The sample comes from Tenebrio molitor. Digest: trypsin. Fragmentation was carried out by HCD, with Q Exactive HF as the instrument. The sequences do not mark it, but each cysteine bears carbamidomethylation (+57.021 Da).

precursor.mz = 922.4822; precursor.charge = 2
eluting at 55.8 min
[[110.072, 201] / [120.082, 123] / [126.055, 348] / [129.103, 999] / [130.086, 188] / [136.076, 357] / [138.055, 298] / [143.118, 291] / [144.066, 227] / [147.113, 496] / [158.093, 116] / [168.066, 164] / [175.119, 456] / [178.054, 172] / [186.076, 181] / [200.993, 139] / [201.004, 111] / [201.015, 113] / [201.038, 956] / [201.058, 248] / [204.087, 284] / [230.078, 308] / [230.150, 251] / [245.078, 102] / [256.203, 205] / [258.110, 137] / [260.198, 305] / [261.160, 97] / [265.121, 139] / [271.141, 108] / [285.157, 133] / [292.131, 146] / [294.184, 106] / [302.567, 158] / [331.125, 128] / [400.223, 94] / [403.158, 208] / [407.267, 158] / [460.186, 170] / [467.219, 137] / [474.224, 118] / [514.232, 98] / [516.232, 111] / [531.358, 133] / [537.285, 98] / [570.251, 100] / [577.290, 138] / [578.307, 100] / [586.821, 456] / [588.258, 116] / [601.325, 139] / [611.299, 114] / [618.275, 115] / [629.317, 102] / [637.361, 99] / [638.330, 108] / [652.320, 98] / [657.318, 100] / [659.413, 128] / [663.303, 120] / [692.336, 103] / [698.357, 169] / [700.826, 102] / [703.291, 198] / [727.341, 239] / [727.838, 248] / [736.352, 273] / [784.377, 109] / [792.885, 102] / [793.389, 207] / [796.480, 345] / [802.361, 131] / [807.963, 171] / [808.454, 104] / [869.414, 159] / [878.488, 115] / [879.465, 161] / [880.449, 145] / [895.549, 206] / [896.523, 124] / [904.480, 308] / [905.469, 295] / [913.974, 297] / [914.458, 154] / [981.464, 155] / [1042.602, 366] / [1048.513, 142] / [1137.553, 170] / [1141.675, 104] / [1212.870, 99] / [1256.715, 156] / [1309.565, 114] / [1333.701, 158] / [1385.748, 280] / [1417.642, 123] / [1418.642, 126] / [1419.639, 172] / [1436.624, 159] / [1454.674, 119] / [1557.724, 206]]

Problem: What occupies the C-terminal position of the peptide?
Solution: K = lysine.

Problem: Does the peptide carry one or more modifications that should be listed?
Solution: None to report.

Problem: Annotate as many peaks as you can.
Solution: H immonium = 110.072 | F immonium = 120.082 | y1-H2O = 129.103 | y1-NH3 = 130.086 | y1 = 147.113 | b2 = 230.078 | y2 = 260.198 | b3 = 331.125 | int QSAI = 400.223 | int DTKE = 474.224 | b9-NH3++ = 516.232 | y5 = 531.358 | b5-H2O = 570.251 | b5 = 588.258 | b11++ = 657.318 | y6 = 659.413 | b12++ = 700.826 | b6 = 703.291 | b13-H2O++ = 727.341 | b13-NH3++ = 727.838 | b13++ = 736.352 | b14-NH3++ = 784.377 | b14++ = 792.885 | y7 = 796.480 | b7 = 802.361 | y8 = 895.549 | parent-NH3++ = 913.974 | y9 = 1042.602 | b9 = 1048.513 | y10 = 1141.675 | y11 = 1256.715 | y12 = 1385.748 | b13-NH3 = 1454.674

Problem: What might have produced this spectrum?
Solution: NDTKEDVFVHQSAIIK
Probability correct: 0.99

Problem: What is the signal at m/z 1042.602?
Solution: m/z 1042.602 is y9: the last 9 residues (FVHQSAIIK), charge 1+.